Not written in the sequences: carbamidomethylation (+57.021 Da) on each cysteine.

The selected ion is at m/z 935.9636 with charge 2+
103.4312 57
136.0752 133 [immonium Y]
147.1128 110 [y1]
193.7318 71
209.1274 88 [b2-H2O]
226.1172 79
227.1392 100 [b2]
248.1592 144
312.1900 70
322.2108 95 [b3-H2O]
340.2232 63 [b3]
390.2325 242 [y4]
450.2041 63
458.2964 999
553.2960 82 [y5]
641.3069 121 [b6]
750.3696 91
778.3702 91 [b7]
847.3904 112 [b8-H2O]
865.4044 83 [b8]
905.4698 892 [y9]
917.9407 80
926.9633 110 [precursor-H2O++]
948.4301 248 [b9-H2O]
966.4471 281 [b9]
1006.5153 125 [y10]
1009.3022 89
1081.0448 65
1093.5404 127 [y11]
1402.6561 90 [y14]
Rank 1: [Delta:H(2)C(2)]-LSLEGDHSTPPSAYGSVK, good
Precursor mass error: +1.0 ppm | Share of listed intensity explained: 64% | Backbone bonds with an ion: 10 of 17 | Precursor neutral mass: 1869.913 Da

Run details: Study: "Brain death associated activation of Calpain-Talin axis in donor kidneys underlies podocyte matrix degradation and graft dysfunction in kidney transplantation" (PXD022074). The biological source of the sample is Homo sapiens. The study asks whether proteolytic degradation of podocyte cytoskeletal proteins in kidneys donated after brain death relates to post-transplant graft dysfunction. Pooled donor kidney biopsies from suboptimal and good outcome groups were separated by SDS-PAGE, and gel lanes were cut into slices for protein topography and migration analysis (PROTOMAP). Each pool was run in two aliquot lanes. The sample: run type: fraction series; material: kidney cortex biopsy, pooled; fraction: gel slice 16. The peptides result from digestion with trypsin. Measured on Q Exactive HF.